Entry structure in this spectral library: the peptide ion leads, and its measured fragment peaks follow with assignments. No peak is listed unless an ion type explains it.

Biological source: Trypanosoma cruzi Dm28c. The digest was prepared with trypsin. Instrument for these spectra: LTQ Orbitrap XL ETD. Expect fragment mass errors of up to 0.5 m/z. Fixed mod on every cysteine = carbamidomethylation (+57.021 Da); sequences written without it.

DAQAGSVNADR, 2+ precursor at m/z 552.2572
315.08 23.89 b3
386.13 42.41 b4
443.08 17.43 b5
459.25 40.48 y9++
475.26 43.21 y4
574.26 30.08 y5
611.32 13.43 b7-H2O
661.29 28.96 y6
718.27 100.00 y7
719.30 16.96 y7 13C
789.32 69.58 y8
790.39 14.25 y8 13C
Estimated confidence: firm, 99%

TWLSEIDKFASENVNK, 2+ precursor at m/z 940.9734
288.04 20.98 b2
474.25 29.71 y4
599.33 23.05 b5-H2O
690.37 61.72 y6
712.47 21.98 b6-H2O
740.99 36.01 y13++
761.39 65.14 y7
762.44 19.48 y7 13C
797.53 59.18 y14++
845.38 30.00 b7
890.58 27.81 y15++
908.43 94.78 y8
909.41 42.85 y8 13C
1019.53 24.10 y9-NH3
1036.53 77.69 y9
1037.57 38.67 y9 13C
1102.46 19.24 b9-H2O
1120.59 32.57 b9
1151.64 100.00 y10
1152.57 35.77 y10 13C
1191.63 39.79 b10
1192.67 21.58 b10 13C
1264.65 50.15 y11
1265.67 36.82 y11 13C
1393.64 19.97 y12
1394.66 15.86 y12 13C
1480.64 57.28 y13
1481.66 27.10 y13 13C
1593.81 23.39 y14
1594.80 14.78 y14 13C
1620.70 20.08 b14
1621.79 17.63 b14 13C
Estimated confidence: firm, 99%

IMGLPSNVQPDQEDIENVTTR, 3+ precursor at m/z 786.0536
377.26 9.13 y3
590.34 18.18 y5
709.03 100.00 y12++
713.41 23.90 b7
719.35 33.07 y6
720.46 9.61 y6 13C
812.45 11.13 b8
832.53 13.12 y7
923.36 16.39 y16++ or b9-NH3
940.50 42.51 b9
941.48 21.16 b9 13C
947.57 11.47 y8
971.68 45.83 y17++
990.73 22.71 b18++
1041.09 12.95 b19++
Estimated confidence: firm, 99%